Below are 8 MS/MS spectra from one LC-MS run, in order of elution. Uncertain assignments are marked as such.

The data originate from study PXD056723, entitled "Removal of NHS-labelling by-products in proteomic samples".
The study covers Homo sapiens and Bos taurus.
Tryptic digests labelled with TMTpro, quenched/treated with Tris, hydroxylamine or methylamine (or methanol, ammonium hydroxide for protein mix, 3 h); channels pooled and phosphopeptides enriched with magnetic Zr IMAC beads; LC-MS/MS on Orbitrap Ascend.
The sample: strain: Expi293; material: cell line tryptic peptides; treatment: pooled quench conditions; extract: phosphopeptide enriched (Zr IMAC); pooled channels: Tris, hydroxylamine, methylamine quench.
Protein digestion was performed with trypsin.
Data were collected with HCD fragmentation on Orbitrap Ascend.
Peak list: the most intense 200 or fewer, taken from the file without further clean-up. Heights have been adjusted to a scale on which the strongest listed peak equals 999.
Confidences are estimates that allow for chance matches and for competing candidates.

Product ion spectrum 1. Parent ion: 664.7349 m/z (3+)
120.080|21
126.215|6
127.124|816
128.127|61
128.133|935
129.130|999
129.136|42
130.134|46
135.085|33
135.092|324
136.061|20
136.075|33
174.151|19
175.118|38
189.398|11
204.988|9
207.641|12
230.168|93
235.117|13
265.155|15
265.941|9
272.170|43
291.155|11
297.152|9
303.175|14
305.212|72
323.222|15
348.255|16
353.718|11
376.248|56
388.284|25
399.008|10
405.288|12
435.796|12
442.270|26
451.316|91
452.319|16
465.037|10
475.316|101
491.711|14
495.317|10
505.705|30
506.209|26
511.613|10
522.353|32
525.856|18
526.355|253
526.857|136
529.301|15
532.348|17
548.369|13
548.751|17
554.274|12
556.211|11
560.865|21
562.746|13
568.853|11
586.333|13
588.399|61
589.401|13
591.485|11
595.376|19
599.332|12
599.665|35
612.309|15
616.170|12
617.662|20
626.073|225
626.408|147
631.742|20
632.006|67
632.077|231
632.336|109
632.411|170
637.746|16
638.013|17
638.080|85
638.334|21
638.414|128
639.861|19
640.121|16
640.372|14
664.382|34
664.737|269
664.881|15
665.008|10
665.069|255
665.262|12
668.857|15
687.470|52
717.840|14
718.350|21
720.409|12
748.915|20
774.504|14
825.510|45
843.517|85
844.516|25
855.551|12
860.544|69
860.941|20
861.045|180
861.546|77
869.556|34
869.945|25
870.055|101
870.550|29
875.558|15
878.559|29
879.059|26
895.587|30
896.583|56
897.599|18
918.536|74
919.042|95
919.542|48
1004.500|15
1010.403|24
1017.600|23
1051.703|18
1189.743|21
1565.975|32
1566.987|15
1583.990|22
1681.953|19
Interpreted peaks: [(451.316, "y1 +K[TMTpro]"), (522.353, "y2 +A"), (1051.703, "y4 +PK[TMTpro]"), (526.355, "y4²⁺"), (376.248, "b1 +[TMTpro]-A"), (475.316, "b2 +V"), (588.399, "b3 +I"), (687.470, "b4 +V"), (774.504, "b5 +S"), (560.865, "y5-H3PO4²⁺"), (843.517, "b6-H3PO4"), (348.255, "a1"), (632.077, "precursor-H3PO4³⁺"), (664.737, "precursor³⁺"), (305.212, "whole tag"), (127.124, "tag reporter"), (128.127, "tag reporter"), (128.133, "tag reporter"), (129.130, "tag reporter"), (129.136, "tag reporter"), (130.134, "tag reporter"), (452.319, "y1+i"), (526.857, "y4²⁺+i"), (589.401, "b3+i"), (632.411, "precursor-H3PO4³⁺+i"), (665.069, "precursor³⁺+i"), (844.516, "b6-H3PO4+i")]
Peptide call: [TMTpro]-AVIVSS[Phospho]PK[TMTpro]AK[TMTpro]
Probability correct: 0.98
Alternatives: none found
Modifications: a TMTpro tag on the N-terminus, phosphorylation on S6, a TMTpro tag on K8 and a TMTpro tag on K10; Formula: C69[13C]21H158N15[15N]6O25P; Mass error: -8.7 ppm; Matched intensity: 59%; Species: Homo sapiens

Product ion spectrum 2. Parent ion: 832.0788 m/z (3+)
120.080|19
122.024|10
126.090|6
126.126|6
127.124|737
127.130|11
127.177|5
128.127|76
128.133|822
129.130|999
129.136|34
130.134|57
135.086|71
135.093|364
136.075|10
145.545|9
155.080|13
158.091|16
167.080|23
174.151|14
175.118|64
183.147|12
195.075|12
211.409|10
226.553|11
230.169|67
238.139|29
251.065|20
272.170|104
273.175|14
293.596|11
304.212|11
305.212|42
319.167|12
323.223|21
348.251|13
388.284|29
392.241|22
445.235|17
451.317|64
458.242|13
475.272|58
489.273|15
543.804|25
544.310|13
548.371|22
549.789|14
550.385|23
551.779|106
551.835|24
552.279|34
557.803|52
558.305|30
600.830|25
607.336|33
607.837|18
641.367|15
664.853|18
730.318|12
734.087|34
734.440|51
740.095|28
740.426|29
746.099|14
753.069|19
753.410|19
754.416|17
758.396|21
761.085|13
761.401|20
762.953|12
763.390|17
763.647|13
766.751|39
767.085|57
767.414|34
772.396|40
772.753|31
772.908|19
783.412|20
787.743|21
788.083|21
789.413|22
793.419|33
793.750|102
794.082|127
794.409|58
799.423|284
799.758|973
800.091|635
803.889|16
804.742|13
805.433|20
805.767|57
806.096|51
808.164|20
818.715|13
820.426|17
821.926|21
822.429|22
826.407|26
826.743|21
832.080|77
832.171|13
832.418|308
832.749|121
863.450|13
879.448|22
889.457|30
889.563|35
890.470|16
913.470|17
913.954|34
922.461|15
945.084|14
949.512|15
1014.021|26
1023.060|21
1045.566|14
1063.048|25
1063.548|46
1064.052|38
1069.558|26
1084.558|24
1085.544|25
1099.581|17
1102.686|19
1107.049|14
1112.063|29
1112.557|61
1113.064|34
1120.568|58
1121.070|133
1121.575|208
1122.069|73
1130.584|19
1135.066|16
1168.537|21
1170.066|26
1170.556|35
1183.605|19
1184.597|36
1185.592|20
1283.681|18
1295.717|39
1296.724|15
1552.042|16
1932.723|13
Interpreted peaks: [(175.118, "y1 +R"), (272.170, "y2 +P"), (489.273, "b6²⁺"), (557.803, "b7²⁺ +H"), (607.336, "b8²⁺ +V"), (772.396, "b11²⁺ +NSE"), (821.926, "b12²⁺ +V"), (922.461, "b14²⁺ +NS"), (158.091, "y1-NH3"), (1069.558, "y10-H3PO4"), (1183.605, "y11-H3PO4"), (763.390, "b11-H2O²⁺"), (913.470, "b14-H2O²⁺"), (913.954, "b14-NH3²⁺"), (1063.048, "b17-H3PO4²⁺"), (799.423, "precursor-H3PO4³⁺"), (826.407, "precursor-NH3³⁺"), (832.080, "precursor³⁺"), (120.080, "imm. F"), (305.212, "whole tag"), (126.126, "tag reporter"), (127.124, "tag reporter"), (127.130, "tag reporter"), (128.127, "tag reporter"), (128.133, "tag reporter"), (129.130, "tag reporter"), (129.136, "tag reporter"), (130.134, "tag reporter"), (273.175, "y2+i"), (558.305, "b7²⁺+i"), (607.837, "b8²⁺+i"), (822.429, "b12²⁺+i"), (826.743, "precursor-NH3³⁺+i"), (1063.548, "b17-H3PO4²⁺+i"), (1064.052, "b17-H3PO4²⁺+2i")]
Peptide call: [TMTpro]-RPGQSFHVNSEVNSVLS[Phospho]PR
Probability correct: 0.85
Alternatives: [TMTpro]-RPGQSFHVNSEVNS[Phospho]VLSPR 0.15
The peaks do not settle the modification site.
Modifications: a TMTpro tag on the N-terminus and phosphorylation on S17; Formula: C98[13C]7H170N31[15N]2O35P; Mass error: -12.2 ppm; Matched intensity: 41%

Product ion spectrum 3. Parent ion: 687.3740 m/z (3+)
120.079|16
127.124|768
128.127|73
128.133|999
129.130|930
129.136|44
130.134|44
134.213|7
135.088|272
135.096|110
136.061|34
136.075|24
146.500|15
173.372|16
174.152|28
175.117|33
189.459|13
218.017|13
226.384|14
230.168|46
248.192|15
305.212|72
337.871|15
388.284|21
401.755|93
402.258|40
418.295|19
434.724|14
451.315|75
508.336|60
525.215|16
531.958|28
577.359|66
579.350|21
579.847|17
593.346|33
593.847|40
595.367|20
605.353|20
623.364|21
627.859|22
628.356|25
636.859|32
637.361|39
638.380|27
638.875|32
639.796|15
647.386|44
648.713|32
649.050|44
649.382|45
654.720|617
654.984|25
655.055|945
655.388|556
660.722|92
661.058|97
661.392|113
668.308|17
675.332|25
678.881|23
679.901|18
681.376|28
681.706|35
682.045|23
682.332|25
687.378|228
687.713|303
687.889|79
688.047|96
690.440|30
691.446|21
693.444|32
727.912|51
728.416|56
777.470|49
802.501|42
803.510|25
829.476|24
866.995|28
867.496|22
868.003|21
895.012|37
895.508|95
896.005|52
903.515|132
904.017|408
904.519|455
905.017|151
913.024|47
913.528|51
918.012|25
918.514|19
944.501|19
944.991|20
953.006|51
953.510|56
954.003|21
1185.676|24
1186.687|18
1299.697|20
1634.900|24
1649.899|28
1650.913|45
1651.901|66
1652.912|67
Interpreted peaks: [(451.315, "y1 +K[TMTpro]"), (508.336, "y2 +G"), (675.332, "y3 +S[Phospho]"), (418.295, "b1 +[TMTpro]-L"), (802.501, "b4 +RLD"), (401.755, "b4²⁺"), (1185.676, "b8"), (593.346, "b8²⁺"), (636.859, "b9²⁺ +S"), (577.359, "y3-H3PO4"), (690.440, "y4-H3PO4"), (777.470, "y5-H3PO4"), (627.859, "b9-H2O²⁺"), (727.912, "b11-H3PO4²⁺"), (654.720, "precursor-H3PO4³⁺"), (681.376, "precursor-H2O³⁺"), (687.378, "precursor³⁺"), (305.212, "whole tag"), (127.124, "tag reporter"), (128.127, "tag reporter"), (128.133, "tag reporter"), (129.130, "tag reporter"), (129.136, "tag reporter"), (130.134, "tag reporter"), (402.258, "b4²⁺+i"), (593.847, "b8²⁺+i"), (628.356, "b9-H2O²⁺+i"), (637.361, "b9²⁺+i"), (655.055, "precursor-H3PO4³⁺+i"), (655.388, "precursor-H3PO4³⁺+2i"), (681.706, "precursor-H2O³⁺+i"), (682.045, "precursor-H2O³⁺+2i"), (687.713, "precursor³⁺+i"), (688.047, "precursor³⁺+2i"), (691.446, "y4-H3PO4+i"), (728.416, "b11-H3PO4²⁺+i"), (803.510, "b4+i"), (1186.687, "b8+i")]
Peptide call: [TMTpro]-LRLDTGPQSLS[Phospho]GK[TMTpro]
Probability correct: 0.90
Alternatives: [TMTpro]-LRLDTGPQS[Phospho]LSGK[TMTpro] 0.10
The peaks do not settle the modification site.
Modifications: a TMTpro tag on the N-terminus, phosphorylation on S11 and a TMTpro tag on K13; Formula: C74[13C]14H153N20[15N]4O29P; Mass error: -15.6 ppm; Matched intensity: 65%

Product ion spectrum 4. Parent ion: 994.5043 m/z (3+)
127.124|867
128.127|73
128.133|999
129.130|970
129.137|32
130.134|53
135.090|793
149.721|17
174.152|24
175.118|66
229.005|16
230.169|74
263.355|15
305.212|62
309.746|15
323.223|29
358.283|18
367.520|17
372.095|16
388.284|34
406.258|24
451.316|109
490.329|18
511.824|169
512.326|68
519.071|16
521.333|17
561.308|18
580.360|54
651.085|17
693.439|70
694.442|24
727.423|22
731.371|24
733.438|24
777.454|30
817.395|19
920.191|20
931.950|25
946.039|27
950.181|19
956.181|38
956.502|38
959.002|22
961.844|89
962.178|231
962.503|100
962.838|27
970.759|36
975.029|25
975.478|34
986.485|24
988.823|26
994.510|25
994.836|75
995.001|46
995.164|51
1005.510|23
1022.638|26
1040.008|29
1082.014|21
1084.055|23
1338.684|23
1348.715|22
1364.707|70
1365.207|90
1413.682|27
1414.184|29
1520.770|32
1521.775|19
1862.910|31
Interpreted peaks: [(451.316, "y1 +K[TMTpro]"), (580.360, "y2 +E"), (693.439, "y3 +I"), (1348.715, "y8"), (1520.770, "y10 +GD"), (406.258, "b1 +[TMTpro]-T"), (731.371, "b7²⁺"), (817.395, "b9²⁺ +GD"), (1022.638, "b4-H3PO4"), (511.824, "b4-H3PO4²⁺"), (961.844, "precursor-H3PO4³⁺"), (988.823, "precursor-NH3³⁺"), (994.510, "precursor³⁺"), (305.212, "whole tag"), (127.124, "tag reporter"), (128.127, "tag reporter"), (128.133, "tag reporter"), (129.130, "tag reporter"), (129.137, "tag reporter"), (130.134, "tag reporter"), (512.326, "b4-H3PO4²⁺+i"), (694.442, "y3+i"), (962.178, "precursor-H3PO4³⁺+i"), (994.836, "precursor³⁺+i"), (995.164, "precursor³⁺+2i"), (1521.775, "y10+i")]
Peptide call: [TMTpro]-TTK[TMTpro]T[Phospho]PEDGDYSYEIIEK[TMTpro]
Probability correct: 0.85
Alternatives: [TMTpro]-TT[Phospho]K[TMTpro]TPEDGDYSYEIIEK[TMTpro] 0.05
The peaks do not settle the modification site.
Modifications: a TMTpro tag on the N-terminus, a TMTpro tag on K3, phosphorylation on T4 and a TMTpro tag on K17; Formula: C111[13C]21H209N22[15N]6O46P; Mass error: -7.7 ppm; Matched intensity: 66%; Species: Homo sapiens

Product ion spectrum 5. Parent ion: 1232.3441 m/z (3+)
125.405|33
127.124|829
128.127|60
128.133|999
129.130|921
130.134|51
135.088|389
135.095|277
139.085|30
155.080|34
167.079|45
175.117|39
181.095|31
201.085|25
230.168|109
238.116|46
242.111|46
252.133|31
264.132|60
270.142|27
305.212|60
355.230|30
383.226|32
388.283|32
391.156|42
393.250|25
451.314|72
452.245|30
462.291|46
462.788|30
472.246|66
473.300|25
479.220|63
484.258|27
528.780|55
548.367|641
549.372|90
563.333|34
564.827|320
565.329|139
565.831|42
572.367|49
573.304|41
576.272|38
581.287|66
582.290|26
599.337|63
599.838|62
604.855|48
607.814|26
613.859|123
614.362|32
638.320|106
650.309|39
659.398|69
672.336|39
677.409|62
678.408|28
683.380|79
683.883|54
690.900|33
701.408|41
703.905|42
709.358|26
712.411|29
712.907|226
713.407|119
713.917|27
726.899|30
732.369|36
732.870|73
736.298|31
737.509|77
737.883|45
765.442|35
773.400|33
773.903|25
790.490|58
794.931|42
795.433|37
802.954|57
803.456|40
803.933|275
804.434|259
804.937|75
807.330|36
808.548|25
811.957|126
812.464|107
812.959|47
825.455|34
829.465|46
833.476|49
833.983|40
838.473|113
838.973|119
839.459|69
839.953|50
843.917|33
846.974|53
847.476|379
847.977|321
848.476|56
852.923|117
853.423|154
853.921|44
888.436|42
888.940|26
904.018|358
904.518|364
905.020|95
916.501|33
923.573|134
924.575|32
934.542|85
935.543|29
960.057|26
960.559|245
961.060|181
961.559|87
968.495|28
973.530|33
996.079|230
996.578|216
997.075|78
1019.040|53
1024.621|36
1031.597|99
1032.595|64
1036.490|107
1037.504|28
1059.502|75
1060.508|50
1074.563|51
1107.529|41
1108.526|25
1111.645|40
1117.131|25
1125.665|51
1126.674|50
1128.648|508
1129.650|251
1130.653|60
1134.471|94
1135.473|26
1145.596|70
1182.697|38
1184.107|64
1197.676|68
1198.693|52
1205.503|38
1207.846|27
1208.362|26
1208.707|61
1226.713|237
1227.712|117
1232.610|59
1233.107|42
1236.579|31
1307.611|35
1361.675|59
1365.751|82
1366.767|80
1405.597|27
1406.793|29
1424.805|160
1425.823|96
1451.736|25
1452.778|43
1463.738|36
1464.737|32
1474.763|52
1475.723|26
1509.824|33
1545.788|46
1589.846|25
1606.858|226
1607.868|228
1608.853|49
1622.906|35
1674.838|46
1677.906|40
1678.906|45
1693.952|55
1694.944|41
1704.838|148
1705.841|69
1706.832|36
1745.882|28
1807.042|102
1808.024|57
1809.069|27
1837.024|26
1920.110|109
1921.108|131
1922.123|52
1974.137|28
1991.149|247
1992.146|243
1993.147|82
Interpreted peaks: [(451.314, "y1 +K[TMTpro]"), (548.367, "y2 +P"), (677.409, "y3 +E"), (790.490, "y4 +L"), (934.542, "y6 +GS"), (1031.597, "y7 +P"), (1128.648, "y8 +P"), (564.827, "y8²⁺"), (1463.738, "y11 +PAS[Phospho]"), (732.369, "y11²⁺"), (1704.838, "y14 +PGS"), (852.923, "y14²⁺"), (888.436, "y15²⁺ +A"), (737.509, "b1 +[TMTpro]-K[TMTpro]"), (808.548, "b2 +A"), (923.573, "b3 +D"), (462.291, "b3²⁺"), (1024.621, "b4 +T"), (1125.665, "b5 +T"), (563.333, "b5²⁺"), (1226.713, "b6 +T"), (613.859, "b6²⁺"), (1424.805, "b8 +PT"), (712.907, "b8²⁺"), (1622.906, "b10 +PT"), (811.957, "b10²⁺"), (1693.952, "b11 +A"), (847.476, "b11²⁺"), (1807.042, "b12 +I"), (904.018, "b12²⁺"), (1920.110, "b13 +L"), (960.559, "b13²⁺"), (1991.149, "b14 +A"), (996.079, "b14²⁺"), (659.398, "y3-H2O"), (1197.676, "y9-H3PO4"), (599.337, "y9-H3PO4²⁺"), (1365.751, "y11-H3PO4"), (683.380, "y11-H3PO4²⁺"), (1452.778, "y12-H3PO4"), (726.899, "y12-H3PO4²⁺"), (1606.858, "y14-H3PO4"), (803.933, "y14-H3PO4²⁺"), (843.917, "y14-H2O²⁺"), (1677.906, "y15-H3PO4"), (839.459, "y15-H3PO4²⁺"), (604.855, "b6-H2O²⁺"), (1406.793, "b8-H2O"), (703.905, "b8-H2O²⁺"), (802.954, "b10-H2O²⁺"), (838.473, "b11-H2O²⁺"), (1974.137, "b14-NH3"), (155.080, "internal PG"), (242.111, "internal PGS"), (252.133, "internal PPG"), (270.142, "internal PTA"), (383.226, "internal PTAI"), (452.245, "internal PPGSL"), (581.287, "internal PPGSLE"), (305.212, "whole tag"), (127.124, "tag reporter"), (128.127, "tag reporter"), (128.133, "tag reporter"), (129.130, "tag reporter"), (130.134, "tag reporter"), (462.788, "b3²⁺+i"), (549.372, "y2+i"), (565.329, "y8²⁺+i"), (565.831, "y8²⁺+2i"), (582.290, "internal PPGSLE+i"), (599.838, "y9-H3PO4²⁺+i"), (614.362, "b6²⁺+i"), (678.408, "y3+i"), (683.883, "y11-H3PO4²⁺+i"), (713.407, "b8²⁺+i"), (803.456, "b10-H2O²⁺+i"), (804.434, "y14-H3PO4²⁺+i"), (804.937, "y14-H3PO4²⁺+2i"), (812.464, "b10²⁺+i"), (812.959, "b10²⁺+2i"), (838.973, "b11-H2O²⁺+i"), (847.977, "b11²⁺+i"), (848.476, "b11²⁺+2i"), (853.423, "y14²⁺+i"), (853.921, "y14²⁺+2i"), (888.940, "y15²⁺+i"), (904.518, "b12²⁺+i"), (905.020, "b12²⁺+2i"), (924.575, "b3+i"), (935.543, "y6+i"), (961.060, "b13²⁺+i"), (961.559, "b13²⁺+2i"), (996.578, "b14²⁺+i"), (997.075, "b14²⁺+2i"), (1032.595, "y7+i"), (1126.674, "b5+i"), (1129.650, "y8+i"), (1130.653, "y8+2i"), (1227.712, "b6+i"), (1366.767, "y11-H3PO4+i"), (1464.737, "y11+i"), (1607.868, "y14-H3PO4+i"), (1678.906, "y15-H3PO4+i"), (1694.944, "b11+i"), (1705.841, "y14+i"), (1706.832, "y14+2i"), (1921.108, "b13+i"), (1922.123, "b13+2i"), (1992.146, "b14+i"), (1993.147, "b14+2i")]
Peptide call: [TMTpro]-K[TMTpro]ADTTTPTPTAILAPGSPAS[Phospho]PPGSLEPK[TMTpro]
Probability correct: 0.90
Alternatives: none found
Modifications: a TMTpro tag on the N-terminus, a TMTpro tag on K1, phosphorylation on S20 and a TMTpro tag on K28; Formula: C143[13C]21H272N33[15N]6O53P; Mass error: +1.4 ppm; Matched intensity: 76%; Species: Homo sapiens

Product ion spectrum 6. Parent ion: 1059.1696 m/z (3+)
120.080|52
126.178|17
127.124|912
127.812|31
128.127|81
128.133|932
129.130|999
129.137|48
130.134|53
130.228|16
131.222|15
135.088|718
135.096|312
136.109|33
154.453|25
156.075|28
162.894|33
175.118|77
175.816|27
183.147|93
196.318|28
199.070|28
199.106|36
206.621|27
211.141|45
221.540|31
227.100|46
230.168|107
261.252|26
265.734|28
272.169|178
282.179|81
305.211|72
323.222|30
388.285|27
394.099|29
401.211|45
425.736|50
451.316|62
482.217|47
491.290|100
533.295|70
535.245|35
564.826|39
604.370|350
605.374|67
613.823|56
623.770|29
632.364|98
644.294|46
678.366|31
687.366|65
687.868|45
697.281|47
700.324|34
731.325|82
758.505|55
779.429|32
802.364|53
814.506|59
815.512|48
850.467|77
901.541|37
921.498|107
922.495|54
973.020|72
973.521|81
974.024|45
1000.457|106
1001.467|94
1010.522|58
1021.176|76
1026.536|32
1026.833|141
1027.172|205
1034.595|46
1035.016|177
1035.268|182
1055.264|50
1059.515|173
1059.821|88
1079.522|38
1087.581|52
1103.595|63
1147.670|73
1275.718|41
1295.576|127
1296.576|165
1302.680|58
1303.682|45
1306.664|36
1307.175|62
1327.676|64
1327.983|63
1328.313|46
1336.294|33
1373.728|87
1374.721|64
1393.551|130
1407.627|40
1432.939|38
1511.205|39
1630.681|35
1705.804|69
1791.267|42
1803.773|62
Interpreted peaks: [(175.118, "y1 +R"), (272.169, "y2 +P"), (401.211, "y3 +E"), (644.294, "y6 +AGD"), (731.325, "y7 +S"), (802.364, "y8 +A"), (1000.457, "y10 +PT"), (1393.551, "y13 +PES[Phospho]"), (697.281, "y13²⁺"), (491.290, "b1 +[TMTpro]-W"), (604.370, "b2 +I"), (814.506, "b4 +PL"), (901.541, "b5 +S"), (1103.595, "b7 +SD"), (1302.680, "b9 +AQ"), (1373.728, "b10 +A"), (535.245, "y11-H3PO4²⁺"), (1295.576, "y13-H3PO4"), (282.179, "internal APL"), (394.099, "internal PES[Phospho]"), (305.211, "whole tag"), (127.124, "tag reporter"), (128.127, "tag reporter"), (128.133, "tag reporter"), (129.130, "tag reporter"), (129.137, "tag reporter"), (130.134, "tag reporter"), (605.374, "b2+i"), (815.512, "b4+i"), (1001.467, "y10+i"), (1296.576, "y13-H3PO4+i"), (1303.682, "b9+i"), (1374.721, "b10+i")]
Peptide call: [TMTpro]-WIPLSSDAQAPLAQPES[Phospho]PTASAGDEPR
Probability correct: 0.99
Alternatives: none found
Modifications: a TMTpro tag on the N-terminus and phosphorylation on S17; Formula: C129[13C]7H213N34[15N]2O49P; Mass error: -10.2 ppm; Matched intensity: 51%; Species: Homo sapiens

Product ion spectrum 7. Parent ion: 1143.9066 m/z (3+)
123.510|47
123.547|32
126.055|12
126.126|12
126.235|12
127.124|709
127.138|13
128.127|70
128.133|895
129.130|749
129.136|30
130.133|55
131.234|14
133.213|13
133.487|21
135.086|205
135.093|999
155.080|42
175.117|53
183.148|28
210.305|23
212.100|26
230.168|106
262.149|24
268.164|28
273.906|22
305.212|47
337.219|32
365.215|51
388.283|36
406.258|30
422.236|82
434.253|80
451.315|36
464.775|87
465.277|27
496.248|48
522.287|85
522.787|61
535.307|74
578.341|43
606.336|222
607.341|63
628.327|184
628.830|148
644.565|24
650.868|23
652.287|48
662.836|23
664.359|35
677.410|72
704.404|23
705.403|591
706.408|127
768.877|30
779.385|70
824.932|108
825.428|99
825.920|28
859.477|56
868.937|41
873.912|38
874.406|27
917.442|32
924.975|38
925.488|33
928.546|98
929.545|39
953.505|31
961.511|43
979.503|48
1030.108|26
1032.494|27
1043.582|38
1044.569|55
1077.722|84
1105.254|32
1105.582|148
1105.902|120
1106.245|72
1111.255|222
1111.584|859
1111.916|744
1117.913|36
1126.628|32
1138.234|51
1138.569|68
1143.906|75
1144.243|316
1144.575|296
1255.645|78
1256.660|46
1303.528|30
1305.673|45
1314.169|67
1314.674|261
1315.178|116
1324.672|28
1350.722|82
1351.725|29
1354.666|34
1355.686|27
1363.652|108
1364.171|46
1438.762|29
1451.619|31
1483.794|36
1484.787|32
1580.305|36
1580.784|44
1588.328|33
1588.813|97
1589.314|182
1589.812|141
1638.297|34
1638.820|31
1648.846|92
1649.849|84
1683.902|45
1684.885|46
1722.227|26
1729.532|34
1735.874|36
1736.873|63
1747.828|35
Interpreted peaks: [(175.117, "y1 +R"), (262.149, "y2 +S"), (496.248, "y4 +SF"), (928.546, "y5 +K[TMTpro]"), (464.775, "y5²⁺"), (1043.582, "y6 +D"), (522.287, "y6²⁺"), (1255.645, "y8 +PD"), (628.327, "y8²⁺"), (873.912, "y12²⁺"), (917.442, "y13²⁺ +S"), (434.253, "b1 +[TMTpro]-E"), (535.307, "b2 +T"), (606.336, "b3 +A"), (705.403, "b4 +V"), (859.477, "b6 +PG"), (1126.628, "b9 +PLG"), (1483.794, "b12 +IED"), (1683.902, "b14 +IS"), (1324.672, "y9-H3PO4"), (662.836, "y9-H3PO4²⁺"), (1648.846, "y12-H3PO4"), (824.932, "y12-H3PO4²⁺"), (1735.874, "y13-H3PO4"), (924.975, "y14-H3PO4²⁺"), (1314.169, "y22-H3PO4²⁺"), (1354.666, "y22-NH3²⁺"), (1350.722, "b11-H2O"), (406.258, "a1"), (578.341, "a3"), (677.410, "a4"), (1111.255, "precursor-H3PO4³⁺"), (1138.234, "precursor-NH3³⁺"), (1143.906, "precursor³⁺"), (155.080, "internal PG"), (212.100, "internal PN"), (268.164, "internal AVP"), (365.215, "internal PGPL"), (422.236, "internal PGPLG"), (305.212, "whole tag"), (126.126, "tag reporter"), (127.124, "tag reporter"), (127.138, "tag reporter"), (128.127, "tag reporter"), (128.133, "tag reporter"), (129.130, "tag reporter"), (129.136, "tag reporter"), (130.133, "tag reporter"), (465.277, "y5²⁺+i"), (522.787, "y6²⁺+i"), (607.341, "b3+i"), (628.830, "y8²⁺+i"), (706.408, "b4+i"), (825.428, "y12-H3PO4²⁺+i"), (929.545, "y5+i"), (1138.569, "precursor-NH3³⁺+i"), (1351.725, "b11-H2O+i"), (1484.787, "b12+i"), (1649.849, "y12-H3PO4+i"), (1736.873, "y13-H3PO4+i")]
Peptide call: [TMTpro]-ETAVPGPLGIEDISPNLS[Phospho]PDDK[TMTpro]SFSR
Probability correct: 0.99
Alternatives: none found
Modifications: a TMTpro tag on the N-terminus, phosphorylation on S18 and a TMTpro tag on K22; Formula: C135[13C]14H240N33[15N]4O52P; Mass error: -11.1 ppm; Matched intensity: 50%; Species: Homo sapiens

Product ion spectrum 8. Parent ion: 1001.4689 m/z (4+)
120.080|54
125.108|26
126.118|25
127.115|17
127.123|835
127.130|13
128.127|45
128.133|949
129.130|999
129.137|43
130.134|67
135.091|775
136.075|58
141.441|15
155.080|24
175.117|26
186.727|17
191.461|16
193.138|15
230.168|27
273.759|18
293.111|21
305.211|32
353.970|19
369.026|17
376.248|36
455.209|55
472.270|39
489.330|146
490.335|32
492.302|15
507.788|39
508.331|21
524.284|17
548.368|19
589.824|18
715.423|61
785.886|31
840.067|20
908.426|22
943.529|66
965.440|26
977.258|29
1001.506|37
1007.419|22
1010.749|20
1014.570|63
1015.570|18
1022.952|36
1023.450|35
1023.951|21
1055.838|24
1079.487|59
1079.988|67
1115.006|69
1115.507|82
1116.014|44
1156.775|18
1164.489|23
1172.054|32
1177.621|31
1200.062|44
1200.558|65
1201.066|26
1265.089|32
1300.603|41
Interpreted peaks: [(175.117, "y1 +R"), (376.248, "b1 +[TMTpro]-A"), (489.330, "b2 +I"), (715.423, "b4 +PE"), (943.529, "b6 +LD"), (1014.570, "b7 +A"), (1177.621, "b8 +Y"), (785.886, "y14-H3PO4²⁺"), (965.440, "y17-H3PO4²⁺"), (1022.952, "y18-H3PO4²⁺"), (1079.487, "y19-H3PO4²⁺"), (1115.006, "y20-H3PO4²⁺"), (1200.062, "y22-H3PO4²⁺"), (293.111, "internal YE"), (455.209, "internal PELD"), (136.075, "imm. Y"), (305.211, "whole tag"), (126.118, "tag reporter"), (127.123, "tag reporter"), (127.130, "tag reporter"), (128.127, "tag reporter"), (128.133, "tag reporter"), (129.130, "tag reporter"), (129.137, "tag reporter"), (130.134, "tag reporter"), (490.335, "b2+i"), (1015.570, "b7+i"), (1023.450, "y18-H3PO4²⁺+i"), (1023.951, "y18-H3PO4²⁺+2i"), (1079.988, "y19-H3PO4²⁺+i"), (1115.507, "y20-H3PO4²⁺+i"), (1116.014, "y20-H3PO4²⁺+2i"), (1200.558, "y22-H3PO4²⁺+i"), (1201.066, "y22-H3PO4²⁺+2i")]
Peptide call: [TMTpro]-AIPELDAYEAEGLALDDEDVEELTAS[Phospho]QREAAER
Probability correct: 0.60
Alternatives: [TMTpro]-AIPELDAYEAEGLALDDEDVEELT[Phospho]ASQREAAER 0.25
The peaks do not settle the modification site.
Species: Homo sapiens